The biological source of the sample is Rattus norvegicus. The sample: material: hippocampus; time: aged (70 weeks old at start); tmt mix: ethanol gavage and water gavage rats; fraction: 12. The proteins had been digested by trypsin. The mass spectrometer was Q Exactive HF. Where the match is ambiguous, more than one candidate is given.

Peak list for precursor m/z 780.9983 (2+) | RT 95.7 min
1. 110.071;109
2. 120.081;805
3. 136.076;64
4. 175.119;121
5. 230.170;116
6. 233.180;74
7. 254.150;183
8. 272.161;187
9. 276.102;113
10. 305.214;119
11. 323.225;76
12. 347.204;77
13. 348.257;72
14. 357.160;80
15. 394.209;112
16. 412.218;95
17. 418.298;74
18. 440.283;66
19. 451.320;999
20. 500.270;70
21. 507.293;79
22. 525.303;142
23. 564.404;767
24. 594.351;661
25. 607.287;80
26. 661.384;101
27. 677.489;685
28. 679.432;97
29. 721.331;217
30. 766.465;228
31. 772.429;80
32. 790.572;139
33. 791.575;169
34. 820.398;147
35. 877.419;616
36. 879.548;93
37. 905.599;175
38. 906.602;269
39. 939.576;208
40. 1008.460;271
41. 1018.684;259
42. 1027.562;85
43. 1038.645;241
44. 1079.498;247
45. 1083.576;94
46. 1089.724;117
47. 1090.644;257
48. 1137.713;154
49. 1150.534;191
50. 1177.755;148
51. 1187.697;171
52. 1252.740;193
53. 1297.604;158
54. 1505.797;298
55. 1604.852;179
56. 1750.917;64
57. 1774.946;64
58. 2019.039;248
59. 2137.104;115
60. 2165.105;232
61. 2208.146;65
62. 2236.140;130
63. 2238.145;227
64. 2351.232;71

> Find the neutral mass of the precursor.
Neutral mass = 2 × (m/z − 1.00728) = 1559.982 Da.

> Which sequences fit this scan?
LGTLSALDILIK(tmtpro)
Match probability: 0.99
Alternative assignments: none found

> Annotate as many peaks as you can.
y1 (451.320), y2 (564.404), y3 (677.489), y6 (1018.684), b3 (272.161), b3-H2O (254.150), y5 (905.599), b6-H2O (525.303), y4 (790.572), whole tag (305.214), y7 (1089.724)

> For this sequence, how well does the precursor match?
Calc. m/z 780.9984, error -0.2 ppm.

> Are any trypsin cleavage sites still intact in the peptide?
Zero.

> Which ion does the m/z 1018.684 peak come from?
The peak at m/z 1018.684 is assigned to y6, which represents the last 6 residues (LDILIK), charge 1+.